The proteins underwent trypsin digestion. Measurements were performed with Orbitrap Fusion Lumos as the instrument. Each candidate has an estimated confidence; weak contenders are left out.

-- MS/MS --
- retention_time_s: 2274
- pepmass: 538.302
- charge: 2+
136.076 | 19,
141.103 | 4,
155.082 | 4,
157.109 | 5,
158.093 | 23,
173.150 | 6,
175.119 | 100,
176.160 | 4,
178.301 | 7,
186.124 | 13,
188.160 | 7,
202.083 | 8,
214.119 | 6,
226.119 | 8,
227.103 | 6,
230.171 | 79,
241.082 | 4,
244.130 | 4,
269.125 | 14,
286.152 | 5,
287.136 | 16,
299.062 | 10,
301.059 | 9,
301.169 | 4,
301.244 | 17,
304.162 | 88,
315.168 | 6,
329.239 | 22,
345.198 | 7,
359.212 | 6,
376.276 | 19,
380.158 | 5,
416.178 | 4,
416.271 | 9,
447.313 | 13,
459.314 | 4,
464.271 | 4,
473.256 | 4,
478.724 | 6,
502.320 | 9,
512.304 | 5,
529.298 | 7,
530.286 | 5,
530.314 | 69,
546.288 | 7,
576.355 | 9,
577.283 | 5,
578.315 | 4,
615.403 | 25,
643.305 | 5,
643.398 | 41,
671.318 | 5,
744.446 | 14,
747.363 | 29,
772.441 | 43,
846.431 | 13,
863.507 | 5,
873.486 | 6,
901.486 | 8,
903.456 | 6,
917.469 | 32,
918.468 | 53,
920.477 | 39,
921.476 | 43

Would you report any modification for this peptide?
Yes. What should be reported: a TMT 6/10/11-plex tag on the N-terminus.

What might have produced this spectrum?
[+229.1629]-VSNLEER (confidence 0.99)

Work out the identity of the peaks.
y1-H2O (157.109), y1-NH3 (158.093), y1 (175.119), internal SN (202.083), tag ion (230.171), y2-H2O (286.152), y2-NH3 (287.136), a1 (301.244), y2 (304.162), internal SNL (315.168), b1 (329.239), y3-NH3 (416.178), b2 (416.271), a3 (502.320), b3-H2O (512.304), precursor-H2O^2+ (529.298), b3 (530.314), y4 (546.288), a4 (615.403), y5-NH3 (643.305), b4 (643.398), a5 (744.446), y6 (747.363), b5 (772.441), a6 (873.486), b6 (901.486)

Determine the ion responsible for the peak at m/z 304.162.
What appears at m/z 304.162 is y2, namely the last 2 residues (ER), charge 1+.

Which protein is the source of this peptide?
Noelin (Olfm1, O88998), residues 211 to 217.

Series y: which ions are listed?
y1, y2, y4 and y6.